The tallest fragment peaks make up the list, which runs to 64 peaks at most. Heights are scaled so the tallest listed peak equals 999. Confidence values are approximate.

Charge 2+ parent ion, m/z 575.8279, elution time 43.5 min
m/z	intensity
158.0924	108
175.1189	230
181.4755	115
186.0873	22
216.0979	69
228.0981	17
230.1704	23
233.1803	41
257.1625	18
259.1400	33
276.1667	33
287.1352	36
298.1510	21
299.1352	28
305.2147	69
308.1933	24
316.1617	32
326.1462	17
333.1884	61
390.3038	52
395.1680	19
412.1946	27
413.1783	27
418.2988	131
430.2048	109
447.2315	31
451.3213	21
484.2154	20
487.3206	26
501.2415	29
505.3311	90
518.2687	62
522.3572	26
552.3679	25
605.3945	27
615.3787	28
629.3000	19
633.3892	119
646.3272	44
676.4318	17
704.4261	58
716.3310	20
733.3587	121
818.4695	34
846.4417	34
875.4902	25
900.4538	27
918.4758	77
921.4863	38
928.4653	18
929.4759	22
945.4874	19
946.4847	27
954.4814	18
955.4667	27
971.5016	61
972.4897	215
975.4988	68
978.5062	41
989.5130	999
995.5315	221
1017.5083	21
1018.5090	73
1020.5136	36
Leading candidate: (+304.21)-LSQANGTR (almost certain, 99%)
Mods: a TMTpro tag on the N-terminus; Calculated mass: 1149.6427 Da; Error: -1.2 ppm; Matched intensity: 39%; Precursor neutral mass: 1149.641 Da; Residues whose order the peaks leave open: none
Annotation:
| m/z | ion |
|---|---|
| 175.1189 | y1 |
| 418.2988 | b1 |
| 733.3587 | y7 |
| 633.3892 | b3 |
| 430.2048 | y4-17 |
| 158.0924 | y1-17 |
| 505.3311 | b2 |
| 305.2147 | intact tag |
| 518.2687 | y5 |
| 333.1884 | y3 |
| 704.4261 | b4 |
| 390.3038 | a1 |
| 646.3272 | y6 |
| 287.1352 | int(SQA) |
| 818.4695 | b5 |
| 276.1667 | y2 |
| 259.1400 | y2-17 |
| 316.1617 | y3-17 |
| 447.2315 | y4 |
| 501.2415 | y5-17 |
| 615.3787 | b3-18 |
| 605.3945 | a3 |
| 487.3206 | b2-18 |
| 875.4902 | b6 |
| 716.3310 | y7-17 |
| 629.3000 | y6-17 |
| 676.4318 | a4 |

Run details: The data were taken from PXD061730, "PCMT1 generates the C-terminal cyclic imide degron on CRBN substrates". Organisms in this study: Homo sapiens and Mus musculus. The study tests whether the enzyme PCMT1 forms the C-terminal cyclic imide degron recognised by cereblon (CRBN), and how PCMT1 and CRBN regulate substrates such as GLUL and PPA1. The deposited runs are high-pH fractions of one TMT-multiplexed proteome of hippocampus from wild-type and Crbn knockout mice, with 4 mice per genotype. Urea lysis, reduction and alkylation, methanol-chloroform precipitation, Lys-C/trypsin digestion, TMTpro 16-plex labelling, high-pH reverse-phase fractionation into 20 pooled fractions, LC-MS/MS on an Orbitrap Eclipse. Conditions of this sample: run type: fraction series; material: hippocampus; tmt channels: wild type and Crbn knockout mice (4 each); fraction: 7. Proteins were subjected to digestion with trypsin. Instrument: Orbitrap Eclipse; fragmentation: HCD.